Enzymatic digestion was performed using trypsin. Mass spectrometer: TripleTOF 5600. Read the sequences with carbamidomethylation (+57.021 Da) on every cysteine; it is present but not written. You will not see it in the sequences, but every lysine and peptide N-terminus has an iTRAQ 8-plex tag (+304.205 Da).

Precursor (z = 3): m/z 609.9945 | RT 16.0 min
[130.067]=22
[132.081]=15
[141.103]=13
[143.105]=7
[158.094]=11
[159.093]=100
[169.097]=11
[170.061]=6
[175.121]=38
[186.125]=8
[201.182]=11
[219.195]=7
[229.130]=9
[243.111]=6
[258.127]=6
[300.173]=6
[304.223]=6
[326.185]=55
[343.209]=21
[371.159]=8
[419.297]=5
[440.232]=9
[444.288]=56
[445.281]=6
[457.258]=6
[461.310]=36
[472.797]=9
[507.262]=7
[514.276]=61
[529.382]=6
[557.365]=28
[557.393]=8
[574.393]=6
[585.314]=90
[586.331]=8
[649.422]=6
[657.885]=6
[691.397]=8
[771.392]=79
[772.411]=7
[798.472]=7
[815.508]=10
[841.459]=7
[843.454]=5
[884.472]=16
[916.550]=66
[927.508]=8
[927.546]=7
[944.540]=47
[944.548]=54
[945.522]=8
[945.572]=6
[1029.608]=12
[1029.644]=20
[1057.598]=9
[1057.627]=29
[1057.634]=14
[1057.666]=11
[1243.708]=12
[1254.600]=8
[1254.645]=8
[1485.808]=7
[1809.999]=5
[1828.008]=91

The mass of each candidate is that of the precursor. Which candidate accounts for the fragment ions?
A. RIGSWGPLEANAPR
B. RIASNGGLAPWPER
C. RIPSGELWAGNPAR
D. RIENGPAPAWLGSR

C, i.e. RIPSGELWAGNPAR.

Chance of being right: 99%
Annotation:
175.121	y1
343.209	y3
457.258	y4
229.130	y4^2+
514.276	y5
585.314	y6
771.392	y7
884.472	y8
507.262	y9^2+
1254.645	y12
461.310	b1
574.393	b2
815.508	b5
944.548	b6
1057.634	b7
1243.708	b8
657.885	b9^2+
1485.808	b11
158.094	y1-NH3
326.185	y3-NH3
440.232	y4-NH3
557.365	b2-NH3
798.472	b5-NH3
927.508	b6-NH3
916.550	a6
1029.644	a7
1828.008	precursor
141.103	int. PA-CO
169.097	int. PA
243.111	int. AGN
300.173	int. LW
371.159	int. PSGE
159.093	immonium W